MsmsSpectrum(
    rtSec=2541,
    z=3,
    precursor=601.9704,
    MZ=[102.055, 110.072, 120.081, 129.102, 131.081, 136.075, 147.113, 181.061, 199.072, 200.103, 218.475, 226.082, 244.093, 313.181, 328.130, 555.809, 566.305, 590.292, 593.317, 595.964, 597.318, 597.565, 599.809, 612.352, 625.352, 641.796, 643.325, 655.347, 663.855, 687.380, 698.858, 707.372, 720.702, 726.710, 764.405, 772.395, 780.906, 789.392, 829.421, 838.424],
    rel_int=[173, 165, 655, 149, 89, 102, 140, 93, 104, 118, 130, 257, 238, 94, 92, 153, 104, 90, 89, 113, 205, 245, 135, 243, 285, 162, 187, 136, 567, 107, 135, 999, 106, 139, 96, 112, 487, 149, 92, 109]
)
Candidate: ENFSCLTRLDHNRAK
Confidence in the match: near certain
PTMs: none
Molecular formula: C75H122N26O24S
Calculated mass: 1802.8846 Da
Mass error: +2.6 ppm
Share of listed intensity explained: 66%
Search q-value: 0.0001
From protein: Malate dehydrogenase, cytoplasmic (Mdh1, P14152)
Location: 150-164
Organism: Mus musculus
Order not fixed by the main ion series: E1-N2, T7-D10, H11-A14
Ions assigned: 147.113: y1 +K, 625.352: y5, 313.181: y5^2, 555.809: y9^2, 612.352: y10^2 +L, 663.855: y11^2 +C, 707.372: y12^2 +S, 780.906: y13^2 +F, 244.093: b2 +EN, 129.102: y1-H2O, 655.347: y11-NH3^2, 698.858: y12-NH3^2, 772.395: y13-NH3^2, 829.421: y14-NH3^2, 226.082: b2-H2O, 102.055: a1, 595.964: parent-H2O^3, 110.072: imm(H), 120.081: imm(F)

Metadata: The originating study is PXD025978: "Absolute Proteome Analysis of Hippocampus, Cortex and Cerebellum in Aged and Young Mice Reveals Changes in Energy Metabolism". The sample derives from Mus musculus. Recorded for this sample: strain: C57BL/10J; extract: SDS lysate, MED FASP LysC and trypsin digest. Cleavage enzyme: trypsin. Fragmentation was carried out by HCD, with Q Exactive HF as the instrument.